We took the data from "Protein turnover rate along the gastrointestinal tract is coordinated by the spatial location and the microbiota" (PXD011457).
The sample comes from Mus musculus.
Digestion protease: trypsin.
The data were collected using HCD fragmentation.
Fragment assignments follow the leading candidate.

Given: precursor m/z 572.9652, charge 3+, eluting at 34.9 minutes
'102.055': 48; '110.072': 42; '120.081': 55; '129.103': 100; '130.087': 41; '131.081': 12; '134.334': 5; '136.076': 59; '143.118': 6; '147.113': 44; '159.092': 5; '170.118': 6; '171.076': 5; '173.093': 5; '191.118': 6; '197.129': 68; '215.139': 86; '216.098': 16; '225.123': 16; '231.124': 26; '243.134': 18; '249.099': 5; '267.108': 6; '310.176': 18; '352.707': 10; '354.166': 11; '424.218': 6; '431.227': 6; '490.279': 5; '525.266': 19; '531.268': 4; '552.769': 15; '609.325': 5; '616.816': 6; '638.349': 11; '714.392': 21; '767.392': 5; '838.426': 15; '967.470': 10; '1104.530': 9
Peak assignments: 147.113 = y1, 310.176 = y2, 424.218 = y3, 525.266 = y4, 638.349 = y5, 767.392 = y6, 838.426 = y7, 967.470 = y8, 1104.530 = y9, 552.769 = y9^2, 616.816 = y10^2, 243.134 = b2, 129.103 = y1-H2O, 130.087 = y1-NH3, 225.123 = b2-H2O, 354.166 = b3-H2O, 431.227 = b7-H2O^2, 531.268 = b9-H2O^2, 102.055 = a1, 215.139 = a2, 216.098 = int(TN), 249.099 = int(HE-H2O), 267.108 = int(HE), 110.072 = immonium H, 136.076 = immonium Y
ID: ELELKHEAEITNYK, probability 0.99
Chemical formula: C76H121N19O26
Mass error: +0.4 ppm
Backbone bonds with an ion: 11 of 13
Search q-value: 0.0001
Stretches of unproven order: E1-L2, E3-L4